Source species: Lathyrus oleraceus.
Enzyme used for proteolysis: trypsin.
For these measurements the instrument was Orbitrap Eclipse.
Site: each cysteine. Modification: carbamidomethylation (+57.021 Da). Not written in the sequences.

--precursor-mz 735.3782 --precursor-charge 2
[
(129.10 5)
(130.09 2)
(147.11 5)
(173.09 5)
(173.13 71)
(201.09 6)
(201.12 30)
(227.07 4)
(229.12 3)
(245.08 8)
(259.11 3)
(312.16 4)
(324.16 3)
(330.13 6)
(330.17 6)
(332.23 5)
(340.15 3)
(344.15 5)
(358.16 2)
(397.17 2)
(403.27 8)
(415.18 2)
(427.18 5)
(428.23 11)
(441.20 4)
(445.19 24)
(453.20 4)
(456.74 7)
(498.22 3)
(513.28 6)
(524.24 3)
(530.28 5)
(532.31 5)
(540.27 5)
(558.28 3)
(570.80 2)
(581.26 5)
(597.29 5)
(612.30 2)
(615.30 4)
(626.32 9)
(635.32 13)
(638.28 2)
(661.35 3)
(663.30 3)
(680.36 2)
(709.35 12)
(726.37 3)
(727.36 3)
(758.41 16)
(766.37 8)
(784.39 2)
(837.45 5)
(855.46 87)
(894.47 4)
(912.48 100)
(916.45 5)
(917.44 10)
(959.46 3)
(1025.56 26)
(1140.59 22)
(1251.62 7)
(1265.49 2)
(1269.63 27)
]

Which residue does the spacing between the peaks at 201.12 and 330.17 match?
With a residue mass of 129.04, glutamate (E) matches the gap of 129.05.

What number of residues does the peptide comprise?
14 residues.

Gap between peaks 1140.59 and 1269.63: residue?
It works out to 129.04, which fits glutamate (E) (residue mass 129.04).

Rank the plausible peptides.
TVEDLGPPEEAGKK - secure, 99%

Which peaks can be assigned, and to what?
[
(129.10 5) y1-H2O
(130.09 2) y1-NH3
(147.11 5) y1
(173.09 5) internal EA-CO
(173.13 71) a2
(201.09 6) internal EA
(201.12 30) b2
(227.07 4) internal ED-H2O
(229.12 3) internal VE
(245.08 8) internal ED
(259.11 3) unassigned
(312.16 4) b3-H2O
(324.16 3) internal PPE
(330.13 6) internal EEA
(330.17 6) b3
(332.23 5) y3
(340.15 3) internal EDL-H2O
(344.15 5) internal VED
(358.16 2) internal EDL
(397.17 2) unassigned
(403.27 8) y4
(415.18 2) internal EDLG
(427.18 5) b4-H2O
(428.23 11) y8²⁺
(441.20 4) unassigned
(445.19 24) b4
(453.20 4) internal PPEE
(456.74 7) y9²⁺
(498.22 3) unassigned
(513.28 6) y10²⁺
(524.24 3) internal PPEEA
(530.28 5) a5
(532.31 5) y5
(540.27 5) b5-H2O
(558.28 3) b5
(570.80 2) y11²⁺
(581.26 5) internal PPEEAG
(597.29 5) b6-H2O
(612.30 2) internal PEEAGK
(615.30 4) b6
(626.32 9) y12-H2O²⁺
(635.32 13) y12²⁺
(638.28 2) unassigned
(661.35 3) y6
(663.30 3) unassigned
(680.36 2) unassigned
(709.35 12) unassigned
(726.37 3) parent-H2O²⁺
(727.36 3) unassigned
(758.41 16) y7
(766.37 8) unassigned
(784.39 2) unassigned
(837.45 5) y8-H2O
(855.46 87) y8
(894.47 4) y9-H2O
(912.48 100) y9
(916.45 5) unassigned
(917.44 10) unassigned
(959.46 3) unassigned
(1025.56 26) y10
(1140.59 22) y11
(1251.62 7) y12-H2O
(1265.49 2) unassigned
(1269.63 27) y12
]